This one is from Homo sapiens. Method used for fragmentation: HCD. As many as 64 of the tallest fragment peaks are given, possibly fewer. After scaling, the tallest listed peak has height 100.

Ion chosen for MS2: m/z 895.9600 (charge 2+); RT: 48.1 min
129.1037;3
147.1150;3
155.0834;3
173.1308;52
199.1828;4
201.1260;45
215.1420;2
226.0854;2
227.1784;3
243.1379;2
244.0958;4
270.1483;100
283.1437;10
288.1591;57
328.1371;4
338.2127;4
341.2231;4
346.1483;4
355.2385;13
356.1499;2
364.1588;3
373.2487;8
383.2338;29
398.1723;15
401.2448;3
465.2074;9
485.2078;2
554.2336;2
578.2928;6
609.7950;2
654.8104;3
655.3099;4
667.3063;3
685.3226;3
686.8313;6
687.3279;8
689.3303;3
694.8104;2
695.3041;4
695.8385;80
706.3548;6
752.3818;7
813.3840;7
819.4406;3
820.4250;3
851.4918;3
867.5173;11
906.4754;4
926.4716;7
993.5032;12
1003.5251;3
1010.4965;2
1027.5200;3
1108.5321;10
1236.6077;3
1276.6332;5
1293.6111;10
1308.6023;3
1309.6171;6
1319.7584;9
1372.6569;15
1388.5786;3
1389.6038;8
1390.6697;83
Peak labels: y3 +C[+57.0215]KG 364.1588, y4 +T 465.2074, y5 +L 578.2928, y6 +Q 706.3548, y7 +L 819.4406, y8 +S 906.4754, y9 +S 993.5032, y10 +D 1108.5321, y11 +Q 1236.6077, y12 +G 1293.6111, y13 +P 1390.6697, y13++ 695.8385, y14++ +I 752.3818, b2 +SI 201.1260, b3 +S 288.1591, b4 +I 401.2448, y6-NH3 689.3303, y11-H2O++ 609.7950, y13-H2O 1372.6569, y13-H2O++ 686.8313, y13-NH3++ 687.3279, b3-H2O 270.1483, b4-H2O 383.2338, a2 173.1308, a4 373.2487, int PG 155.0834, int QD 244.0958
Candidate sequences:
* SISIPGQDSSLQLTC[+57.0215]KG	confident
Formula: C74H127N21O28S
Calculated mass: 1789.8880 Da
Cleavages seen: 13 of 16
From protein: Early estrogen-induced gene 1 protein (EEIG1, Q5T9C2)
Taxon: Homo sapiens
Residues the ladder does not order: S1-I2, C15-G17